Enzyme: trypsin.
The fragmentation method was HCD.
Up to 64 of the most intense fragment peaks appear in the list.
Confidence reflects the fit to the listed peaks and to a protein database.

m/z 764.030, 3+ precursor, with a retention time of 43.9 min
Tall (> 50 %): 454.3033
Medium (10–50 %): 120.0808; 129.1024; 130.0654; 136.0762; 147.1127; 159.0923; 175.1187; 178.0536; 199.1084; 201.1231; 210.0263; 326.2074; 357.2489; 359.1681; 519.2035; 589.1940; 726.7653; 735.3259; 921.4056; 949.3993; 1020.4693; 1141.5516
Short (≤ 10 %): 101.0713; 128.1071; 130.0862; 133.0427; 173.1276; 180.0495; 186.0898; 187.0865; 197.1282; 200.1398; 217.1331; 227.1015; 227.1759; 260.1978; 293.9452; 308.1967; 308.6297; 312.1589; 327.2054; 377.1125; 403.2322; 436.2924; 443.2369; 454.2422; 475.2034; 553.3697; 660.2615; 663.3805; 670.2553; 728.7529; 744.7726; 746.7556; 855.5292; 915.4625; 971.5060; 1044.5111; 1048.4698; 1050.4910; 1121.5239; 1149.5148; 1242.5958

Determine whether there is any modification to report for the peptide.
Yes. Modification(s): carbamidomethylation on C4 and carbamidomethylation on C13.

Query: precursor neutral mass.
From (m/z − 1.00728) × 3 we get 2289.068 Da.

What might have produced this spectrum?
RSDC[Carbamidomethyl]PFWVTPESC[Carbamidomethyl]DVPPLK
ID confidence: 0.90
Not ruled out: none

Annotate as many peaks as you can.
147.1127 y1 | 260.1978 y2 | 357.2489 y3 | 454.3033 y4 | 553.3697 y5 | 915.4625 y8 | 1044.5111 y9 | 1141.5516 y10 | 1242.5958 y11 | 359.1681 b3 | 519.2035 b4 | 308.6297 b5^2 | 949.3993 b7 | 475.2034 b7^2 | 1048.4698 b8 | 1149.5148 b9 | 129.1024 y1-18 | 130.0862 y1-17 | 436.2924 y4-18 | 921.4056 a7 | 1020.4693 a8 | 1121.5239 a9 | 173.1276 internal-VT-28 | 197.1282 internal-VP | 199.1084 internal-TP | 201.1231 internal-VT | 227.1015 internal-PE | 308.1967 internal-PPL | 377.1125 internal-ESC[Carbamidomethyl] | 589.1940 internal-PESC[Carbamidomethyl]D | 120.0808 immonium F | 133.0427 immonium C(cam) | 159.0923 immonium W

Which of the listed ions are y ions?
y1, y2, y3, y4, y5, y8, y9, y10 and y11.

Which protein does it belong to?
Cilia- and flagella-associated protein 65 (CFAP65, Q6ZU64), residues 691 to 709.

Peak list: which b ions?
b3, b4, b5, b7, b8 and b9.